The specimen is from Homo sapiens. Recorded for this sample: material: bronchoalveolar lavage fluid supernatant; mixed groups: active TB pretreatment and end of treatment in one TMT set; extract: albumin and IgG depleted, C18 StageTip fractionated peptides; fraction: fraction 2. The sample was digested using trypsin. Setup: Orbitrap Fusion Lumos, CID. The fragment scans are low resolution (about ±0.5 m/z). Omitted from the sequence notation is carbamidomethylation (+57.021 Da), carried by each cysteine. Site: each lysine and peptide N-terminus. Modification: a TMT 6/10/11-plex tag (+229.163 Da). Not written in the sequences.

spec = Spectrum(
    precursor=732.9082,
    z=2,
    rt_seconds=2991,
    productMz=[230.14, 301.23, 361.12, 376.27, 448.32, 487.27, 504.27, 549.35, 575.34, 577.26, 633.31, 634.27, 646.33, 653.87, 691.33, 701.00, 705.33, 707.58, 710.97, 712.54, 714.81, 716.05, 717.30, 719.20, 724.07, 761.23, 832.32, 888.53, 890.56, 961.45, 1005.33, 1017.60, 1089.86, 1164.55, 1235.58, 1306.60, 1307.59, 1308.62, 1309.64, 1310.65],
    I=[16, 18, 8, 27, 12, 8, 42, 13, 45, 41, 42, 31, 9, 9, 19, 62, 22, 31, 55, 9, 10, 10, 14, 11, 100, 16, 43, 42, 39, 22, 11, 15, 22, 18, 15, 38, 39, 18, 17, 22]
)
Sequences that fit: {"AFEGTPEQK": "almost certain, 99%"}
Calculated monoisotopic mass: 1463.8026 Da
Precursor mass error: -0.5 ppm
Share of listed intensity explained: 44%
Bond coverage: 6 of 8
Source protein: Beta-hexosaminidase subunit alpha (HEXA, P06865)
Residues: 441-449
Organism: Homo sapiens
Cleavage: one end was not made by the enzyme
What each peak is: {"y1": 376.27, "y2": 504.27, "y3": 633.31, "y6": 888.53, "y7": 1017.60, "y8": 1164.55, "b1": 301.23, "b2": 448.32, "b3": 577.26, "b6": 832.32, "b7": 961.45, "y2-NH3": 487.27, "b5-H2O": 717.30, "a3": 549.35, "parent-H2O^2": 724.07}